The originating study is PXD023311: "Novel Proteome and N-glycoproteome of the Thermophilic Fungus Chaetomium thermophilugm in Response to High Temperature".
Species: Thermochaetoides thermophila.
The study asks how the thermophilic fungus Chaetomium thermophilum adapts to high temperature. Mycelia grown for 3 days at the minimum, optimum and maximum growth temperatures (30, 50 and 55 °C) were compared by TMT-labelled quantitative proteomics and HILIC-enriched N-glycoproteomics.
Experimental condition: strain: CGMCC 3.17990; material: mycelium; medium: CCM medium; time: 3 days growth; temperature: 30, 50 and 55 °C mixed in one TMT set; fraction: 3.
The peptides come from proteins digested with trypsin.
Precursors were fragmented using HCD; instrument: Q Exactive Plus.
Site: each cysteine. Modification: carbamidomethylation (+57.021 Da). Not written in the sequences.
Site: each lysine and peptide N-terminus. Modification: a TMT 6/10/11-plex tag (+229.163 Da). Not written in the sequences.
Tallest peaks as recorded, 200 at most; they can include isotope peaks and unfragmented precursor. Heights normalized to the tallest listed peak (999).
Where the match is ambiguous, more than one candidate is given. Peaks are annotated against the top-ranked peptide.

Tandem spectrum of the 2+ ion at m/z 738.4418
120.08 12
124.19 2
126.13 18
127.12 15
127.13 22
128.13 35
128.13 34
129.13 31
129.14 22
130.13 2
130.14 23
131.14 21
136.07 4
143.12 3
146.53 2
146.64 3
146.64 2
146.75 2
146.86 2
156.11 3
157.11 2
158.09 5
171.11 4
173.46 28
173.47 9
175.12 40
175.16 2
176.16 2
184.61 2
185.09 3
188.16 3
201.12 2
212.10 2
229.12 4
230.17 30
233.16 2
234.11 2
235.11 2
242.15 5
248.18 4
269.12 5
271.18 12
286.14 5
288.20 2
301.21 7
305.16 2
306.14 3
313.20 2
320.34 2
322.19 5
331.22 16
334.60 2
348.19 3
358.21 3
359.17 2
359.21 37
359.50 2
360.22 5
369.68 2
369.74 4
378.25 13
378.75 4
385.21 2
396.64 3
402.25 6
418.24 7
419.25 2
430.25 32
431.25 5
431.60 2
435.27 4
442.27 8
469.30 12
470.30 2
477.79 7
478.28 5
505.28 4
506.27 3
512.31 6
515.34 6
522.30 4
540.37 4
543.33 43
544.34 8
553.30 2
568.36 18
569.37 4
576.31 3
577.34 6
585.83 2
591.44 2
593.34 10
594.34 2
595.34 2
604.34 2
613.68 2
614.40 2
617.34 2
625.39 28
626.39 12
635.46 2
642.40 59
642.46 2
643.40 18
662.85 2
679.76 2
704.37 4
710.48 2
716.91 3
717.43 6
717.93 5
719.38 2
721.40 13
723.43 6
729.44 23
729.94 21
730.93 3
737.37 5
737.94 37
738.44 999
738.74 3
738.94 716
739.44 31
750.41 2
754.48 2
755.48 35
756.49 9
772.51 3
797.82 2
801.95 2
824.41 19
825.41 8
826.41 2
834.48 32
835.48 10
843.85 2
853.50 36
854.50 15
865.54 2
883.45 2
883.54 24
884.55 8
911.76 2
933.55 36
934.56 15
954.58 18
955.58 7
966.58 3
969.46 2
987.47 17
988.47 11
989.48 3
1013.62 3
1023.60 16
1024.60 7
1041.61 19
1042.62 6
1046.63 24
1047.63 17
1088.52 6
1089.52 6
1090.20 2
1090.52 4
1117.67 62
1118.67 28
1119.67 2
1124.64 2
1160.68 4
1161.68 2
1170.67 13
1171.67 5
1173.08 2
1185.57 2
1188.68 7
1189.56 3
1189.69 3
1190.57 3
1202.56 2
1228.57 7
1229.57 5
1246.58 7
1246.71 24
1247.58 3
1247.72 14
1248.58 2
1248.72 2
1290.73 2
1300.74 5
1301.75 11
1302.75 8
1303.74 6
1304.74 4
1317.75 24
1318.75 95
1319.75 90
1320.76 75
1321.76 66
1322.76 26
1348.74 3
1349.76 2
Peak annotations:
175.12: y1 +R
288.20: y2 +L
435.27: y3 +F
522.30: y4 +S
593.34: y5 +A
721.40: y6 +Q
834.48: y7 +L
933.55: y8 +V
1046.63: y9 +L
1117.67: y10 +A
359.21: b1 +E
430.25: b2 +A
543.33: b3 +L
642.40: b4 +V
755.48: b5 +L
883.54: b6 +Q
954.58: b7 +A
1041.61: b8 +S
1188.68: b9 +F
1301.75: b10 +L
157.11: y1-H2O
158.09: y1-NH3
271.18: y2-NH3
418.24: y3-NH3
505.28: y4-NH3
576.31: y5-NH3
704.37: y6-NH3
865.54: b6-H2O
1023.60: b8-H2O
1170.67: b9-H2O
331.22: a1
402.25: a2
515.34: a3
614.40: a4
1013.62: a8
1160.68: a9
729.44: p-H2O++
738.44: p++
235.11: int(SF)
242.15: int(LQ)
306.14: int(ASF)
348.19: int(SFL)
120.08: immonium F
230.17: whole tag
126.13: reporter
127.12: reporter
127.13: reporter
128.13: reporter
128.13: reporter
129.13: reporter
129.14: reporter
130.13: reporter
130.14: reporter
131.14: reporter
360.22: b1 M+1
419.25: y3-NH3 M+1
431.25: b2 M+1
506.27: y4-NH3 M+1
544.34: b3 M+1
594.34: y5 M+1
643.40: b4 M+1
729.94: p-H2O++ M+1
738.94: p++ M+1
739.44: p++ M+2
756.49: b5 M+1
835.48: y7 M+1
884.55: b6 M+1
934.56: y8 M+1
955.58: b7 M+1
1024.60: b8-H2O M+1
1042.62: b8 M+1
1047.63: y9 M+1
1118.67: y10 M+1
1119.67: y10 M+2
1161.68: a9 M+1
1171.67: b9-H2O M+1
1189.69: b9 M+1
1302.75: b10 M+1
Suggested sequence: EALVLQASFLR [99%]
PTMs: only the fixed ones
Elemental formula: C65[13C]4H115N16[15N]O18
Theoretical neutral mass: 1474.8711 Da
Intensity explained: 74%
Bonds covered: 10 of 10
From protein: Cytochrome b-c1 complex subunit 2, mitochondrial (CTHT_0007240, G0RYM7)
Taxon: Chaetomium thermophilum
Order taken from the database: none
Likely also present: APAVGIDLGTTYSCVGVFR (3+), giving y2 322.19, b3 469.30, y4 478.28, b4 568.36, y5 577.34, b5 625.39, y6 737.37, y7 824.41, b7 853.50, b8 966.58, y8 987.47, y9 1088.52, b10 1124.64, y10 1189.56, y11 1246.58